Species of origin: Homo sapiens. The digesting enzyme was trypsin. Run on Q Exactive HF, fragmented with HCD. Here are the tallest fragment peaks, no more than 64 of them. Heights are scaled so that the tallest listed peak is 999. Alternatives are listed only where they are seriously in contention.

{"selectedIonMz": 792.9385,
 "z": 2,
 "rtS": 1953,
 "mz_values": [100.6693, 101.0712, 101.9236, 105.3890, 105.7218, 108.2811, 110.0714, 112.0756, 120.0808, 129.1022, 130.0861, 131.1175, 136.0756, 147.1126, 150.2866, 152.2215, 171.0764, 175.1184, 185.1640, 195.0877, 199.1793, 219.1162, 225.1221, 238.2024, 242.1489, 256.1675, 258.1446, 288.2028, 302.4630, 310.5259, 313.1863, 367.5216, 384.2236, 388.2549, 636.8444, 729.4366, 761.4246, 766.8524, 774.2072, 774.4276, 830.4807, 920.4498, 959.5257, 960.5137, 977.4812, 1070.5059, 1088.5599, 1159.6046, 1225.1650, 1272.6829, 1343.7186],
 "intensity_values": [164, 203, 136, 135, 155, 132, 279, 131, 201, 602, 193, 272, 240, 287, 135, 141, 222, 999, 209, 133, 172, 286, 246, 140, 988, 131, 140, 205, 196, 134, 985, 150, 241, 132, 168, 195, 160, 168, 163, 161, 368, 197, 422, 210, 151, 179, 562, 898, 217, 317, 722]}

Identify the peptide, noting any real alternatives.
IQALAEETAQNLKR - 0.99

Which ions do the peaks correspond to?
ion	m/z
Imm-Q	101.0712
y1	175.1184
b2-NH3	225.1221
b2	242.1489
b3	313.1863
QALA internal	384.2236
y11++	636.8444
y6	729.4366
y7	830.4807
y8	959.5257
y9	1088.5599
y10	1159.6046
y11	1272.6829
y12	1343.7186